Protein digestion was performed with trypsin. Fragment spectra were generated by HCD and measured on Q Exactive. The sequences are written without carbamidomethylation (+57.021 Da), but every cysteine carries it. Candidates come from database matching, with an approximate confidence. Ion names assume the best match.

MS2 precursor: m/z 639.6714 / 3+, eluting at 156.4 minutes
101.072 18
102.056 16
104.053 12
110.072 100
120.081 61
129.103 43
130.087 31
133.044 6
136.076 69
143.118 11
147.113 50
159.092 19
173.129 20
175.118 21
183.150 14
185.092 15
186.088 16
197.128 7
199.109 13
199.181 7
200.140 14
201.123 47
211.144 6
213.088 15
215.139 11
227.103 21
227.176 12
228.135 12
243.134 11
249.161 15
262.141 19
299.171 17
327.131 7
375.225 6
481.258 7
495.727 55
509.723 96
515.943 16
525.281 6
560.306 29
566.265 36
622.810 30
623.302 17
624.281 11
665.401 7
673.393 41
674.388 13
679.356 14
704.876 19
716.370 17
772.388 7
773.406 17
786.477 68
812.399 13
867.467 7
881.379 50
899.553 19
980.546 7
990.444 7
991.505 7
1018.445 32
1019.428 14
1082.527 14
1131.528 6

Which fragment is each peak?
y1 (147.113), y2 (262.141), y3 (375.225), y5 (560.306), y6 (673.393), y7 (786.477), y8 (899.553), y12^2+ (704.876), y13^2+ (773.406), y13^3+ (515.943), b5 (624.281), b7 (881.379), b8 (1018.445), b8^2+ (509.723), b9 (1131.528), b9^2+ (566.265), b10^2+ (622.810), b11^2+ (679.356), y1-H2O (129.103), y1-NH3 (130.087), a8 (990.444), int. GQ (186.088), int. IL-CO (199.181), int. IL (227.176), int. LGQ (299.171), immonium Q (101.072), immonium E (102.056), immonium H (110.072), immonium F (120.081)

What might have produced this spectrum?
(pyro)-QFLHDQEHILLGQLDK
Confidence: 90%
Alternative assignments: none close